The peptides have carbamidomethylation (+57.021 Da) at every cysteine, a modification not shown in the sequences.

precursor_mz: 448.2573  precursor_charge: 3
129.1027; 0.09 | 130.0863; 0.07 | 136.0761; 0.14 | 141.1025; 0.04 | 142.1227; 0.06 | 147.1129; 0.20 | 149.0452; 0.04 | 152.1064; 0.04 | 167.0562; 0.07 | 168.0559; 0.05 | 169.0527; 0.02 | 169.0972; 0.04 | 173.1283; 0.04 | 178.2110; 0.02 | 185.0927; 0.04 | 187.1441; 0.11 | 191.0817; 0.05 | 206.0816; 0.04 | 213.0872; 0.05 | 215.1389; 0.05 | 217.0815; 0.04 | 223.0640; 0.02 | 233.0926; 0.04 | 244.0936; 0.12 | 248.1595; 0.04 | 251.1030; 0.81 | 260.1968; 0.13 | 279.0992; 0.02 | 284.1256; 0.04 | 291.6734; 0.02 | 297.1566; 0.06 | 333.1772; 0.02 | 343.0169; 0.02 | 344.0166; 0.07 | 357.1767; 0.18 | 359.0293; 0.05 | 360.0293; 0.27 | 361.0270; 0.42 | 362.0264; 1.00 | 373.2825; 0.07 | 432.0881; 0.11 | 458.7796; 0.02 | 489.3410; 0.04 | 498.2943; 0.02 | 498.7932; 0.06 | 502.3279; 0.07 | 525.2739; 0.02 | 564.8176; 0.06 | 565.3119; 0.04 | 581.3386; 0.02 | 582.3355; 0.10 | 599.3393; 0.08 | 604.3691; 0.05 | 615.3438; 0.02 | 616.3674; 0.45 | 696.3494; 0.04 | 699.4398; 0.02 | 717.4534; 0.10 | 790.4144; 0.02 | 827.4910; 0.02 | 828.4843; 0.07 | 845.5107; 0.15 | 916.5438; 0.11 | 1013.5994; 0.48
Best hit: LTDPAQIDKLTK, 99%
PTMs: none | Molecular formula: C59H103N15O20 | Bond coverage: 10 of 11 | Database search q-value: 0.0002 | Protein match: Malate dehydrogenase (LOC113495992, A0A7E5VRR1) | Location: 223-234 | Species: Trichoplusia ni | Neutral mass: 1341.750 Da | Order not shown by the fragments: K9-L10
Identified fragments:
y1-H2O	129.1027
y1-NH3	130.0863
y1	147.1129
a2	187.1441
b2	215.1389
y2	248.1595
int(DPA)	284.1256
int(PAQ)	297.1566
int(QID)	357.1767
y8 2+	458.7796
y4	489.3410
y9-H2O 2+	498.2943
y9-NH3 2+	498.7932
y10 2+	564.8176
y5	604.3691
y11 2+	615.3438
y6-H2O	699.4398
y6	717.4534
y7-H2O	827.4910
y7-NH3	828.4843
y7	845.5107
y8	916.5438
y9	1013.5994

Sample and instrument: Organisms in this study: Spodoptera frugiperda and Trichoplusia ni. The sample: strain: High Five; material: cells; extract: tryptic peptides, high pH reversed-phase prefractionated; method: MaxQuant Andromeda peak list, HCD FTMS. Proteolytic enzyme: trypsin. These are deconvoluted peaks, so an ion of higher charge, the precursor included, can appear at its 1+ m/z.